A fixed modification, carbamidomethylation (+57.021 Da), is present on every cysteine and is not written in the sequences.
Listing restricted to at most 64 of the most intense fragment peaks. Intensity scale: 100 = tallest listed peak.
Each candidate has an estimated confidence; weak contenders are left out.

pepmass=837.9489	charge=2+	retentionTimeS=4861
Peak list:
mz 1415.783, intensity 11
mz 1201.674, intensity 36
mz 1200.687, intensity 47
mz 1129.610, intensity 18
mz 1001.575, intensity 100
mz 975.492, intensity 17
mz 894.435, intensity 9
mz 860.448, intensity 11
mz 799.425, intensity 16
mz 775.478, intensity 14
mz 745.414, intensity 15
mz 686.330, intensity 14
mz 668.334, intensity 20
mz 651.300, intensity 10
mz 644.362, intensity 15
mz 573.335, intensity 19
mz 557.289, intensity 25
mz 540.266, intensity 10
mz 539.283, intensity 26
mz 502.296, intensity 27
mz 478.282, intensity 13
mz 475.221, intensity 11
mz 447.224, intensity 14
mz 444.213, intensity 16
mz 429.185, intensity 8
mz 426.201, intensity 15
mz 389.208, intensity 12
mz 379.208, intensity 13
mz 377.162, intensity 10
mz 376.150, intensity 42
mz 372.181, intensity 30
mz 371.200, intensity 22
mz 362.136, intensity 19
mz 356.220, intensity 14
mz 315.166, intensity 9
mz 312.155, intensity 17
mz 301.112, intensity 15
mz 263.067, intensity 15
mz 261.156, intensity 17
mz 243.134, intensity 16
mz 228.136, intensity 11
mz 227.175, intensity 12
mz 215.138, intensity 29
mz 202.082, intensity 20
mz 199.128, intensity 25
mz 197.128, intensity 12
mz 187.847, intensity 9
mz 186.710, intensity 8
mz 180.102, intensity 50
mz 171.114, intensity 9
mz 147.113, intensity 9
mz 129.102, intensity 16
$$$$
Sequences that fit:
- LM[+15.9949]DVAQPELAIVFGR (90%)
Molecular formula: C75H123N19O22S | Monoisotopic mass: 1673.8811 Da | Intensity explained: 30% | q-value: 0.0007 | Protein match: DEAD-box ATP-dependent RNA helicase CshA (cshA, P0A4D7) | Species: Streptococcus pneumoniae | Neutral mass: 1673.883 Da | Order taken from the database: L1-D3, A5-Q6, P7-E8, L9-I11, F13-R15
Matched peaks: y3 (379.21), y4 (478.28), y7 (775.48), y9 (1001.58), y11 (1200.69), b3 (376.15), b4 (475.22), b2-CH4SO (197.13), b3-CH4SO (312.16), a4 (447.22), int. M[+15.9949]DV (362.14)

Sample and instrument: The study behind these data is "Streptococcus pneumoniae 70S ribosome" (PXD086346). This one is from Streptococcus pneumoniae TIGR4. Experimental condition: strain: TIGR4; material: purified 70S ribosome; genotype: wild type; extract: in-gel trypsin digest, three gel slices. Enzyme: trypsin. Note that the instrument was Q Exactive HF.